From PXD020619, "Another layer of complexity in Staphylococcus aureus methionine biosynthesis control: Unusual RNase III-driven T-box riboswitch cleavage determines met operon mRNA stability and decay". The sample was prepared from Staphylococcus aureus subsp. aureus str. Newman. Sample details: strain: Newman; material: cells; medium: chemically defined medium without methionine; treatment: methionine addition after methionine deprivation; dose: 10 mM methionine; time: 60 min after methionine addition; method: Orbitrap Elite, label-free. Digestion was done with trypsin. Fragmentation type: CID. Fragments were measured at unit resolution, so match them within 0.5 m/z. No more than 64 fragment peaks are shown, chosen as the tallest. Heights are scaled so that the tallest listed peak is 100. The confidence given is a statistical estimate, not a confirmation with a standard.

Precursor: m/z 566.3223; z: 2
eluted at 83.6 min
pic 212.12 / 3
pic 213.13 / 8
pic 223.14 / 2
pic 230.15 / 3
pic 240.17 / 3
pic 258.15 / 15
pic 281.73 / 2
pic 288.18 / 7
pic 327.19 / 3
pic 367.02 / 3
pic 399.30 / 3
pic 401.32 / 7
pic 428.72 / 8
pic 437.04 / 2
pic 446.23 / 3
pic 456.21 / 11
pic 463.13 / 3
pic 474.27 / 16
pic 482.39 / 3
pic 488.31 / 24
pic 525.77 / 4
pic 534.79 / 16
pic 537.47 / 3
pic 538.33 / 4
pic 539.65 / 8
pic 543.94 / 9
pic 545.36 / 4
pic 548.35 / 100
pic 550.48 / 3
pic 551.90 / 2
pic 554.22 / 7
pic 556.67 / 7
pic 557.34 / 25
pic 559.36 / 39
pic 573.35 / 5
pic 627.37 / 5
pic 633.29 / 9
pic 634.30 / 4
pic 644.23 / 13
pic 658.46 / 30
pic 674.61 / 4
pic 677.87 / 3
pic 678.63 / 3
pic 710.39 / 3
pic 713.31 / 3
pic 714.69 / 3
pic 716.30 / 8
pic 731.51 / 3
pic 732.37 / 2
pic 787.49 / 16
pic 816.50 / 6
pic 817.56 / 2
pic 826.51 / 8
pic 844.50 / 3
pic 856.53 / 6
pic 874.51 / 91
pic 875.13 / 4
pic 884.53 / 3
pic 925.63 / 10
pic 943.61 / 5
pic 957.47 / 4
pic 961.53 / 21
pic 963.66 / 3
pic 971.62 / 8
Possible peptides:
- [+57.0215]-LSSEVASILR [0.80]
Measured neutral mass: 1130.630 Da
Assignments: 230.15: a2 | 240.17: b2-18 | 258.15: b2 | 288.18: y2 | 327.19: b3-18 | 401.32: y3 | 446.23: a4 | 456.21: b4-18 | 474.27: b4 | 488.31: y4 | 557.34: precursor-18^2 | 559.36: y5 | 573.35: b5 | 644.23: b6 | 658.46: y6 | 713.31: b7-18 | 731.51: b7 | 787.49: y7 | 826.51: b8-18 | 844.50: b8 | 856.53: y8-18 | 874.51: y8 | 943.61: y9-18 | 957.47: b9 | 961.53: y9